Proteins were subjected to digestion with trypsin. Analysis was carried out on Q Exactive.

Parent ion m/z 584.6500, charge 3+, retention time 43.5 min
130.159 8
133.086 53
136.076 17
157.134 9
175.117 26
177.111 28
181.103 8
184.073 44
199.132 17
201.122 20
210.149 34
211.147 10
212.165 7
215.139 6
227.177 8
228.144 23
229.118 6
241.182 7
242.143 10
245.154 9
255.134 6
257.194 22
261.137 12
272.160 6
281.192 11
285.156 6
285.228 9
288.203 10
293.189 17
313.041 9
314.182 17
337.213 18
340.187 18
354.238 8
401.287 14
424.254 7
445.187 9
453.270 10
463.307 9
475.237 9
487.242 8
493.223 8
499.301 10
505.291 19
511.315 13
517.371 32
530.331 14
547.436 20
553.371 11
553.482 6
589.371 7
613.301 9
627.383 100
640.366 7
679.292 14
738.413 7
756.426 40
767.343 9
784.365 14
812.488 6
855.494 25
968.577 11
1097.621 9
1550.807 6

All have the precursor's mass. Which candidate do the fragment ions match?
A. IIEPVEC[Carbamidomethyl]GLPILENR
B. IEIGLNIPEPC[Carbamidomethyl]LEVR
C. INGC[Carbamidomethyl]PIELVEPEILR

Select C (INGC[Carbamidomethyl]PIELVEPEILR). b and y ions that find a matching peak: 3 for A, 2 for B and 12 for C.

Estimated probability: 99%
Fragment assignments: 627.383 y5; 756.426 y6; 175.117 y1; 855.494 y7; 340.187 PIE internal; 784.365 b7; 530.331 y4; 401.287 y3; 968.577 y8; 288.203 y2; 453.270 PIEL internal; 445.187 b4; 767.343 b7-NH3; 1097.621 y9; 738.413 y6-H2O; 285.156 b3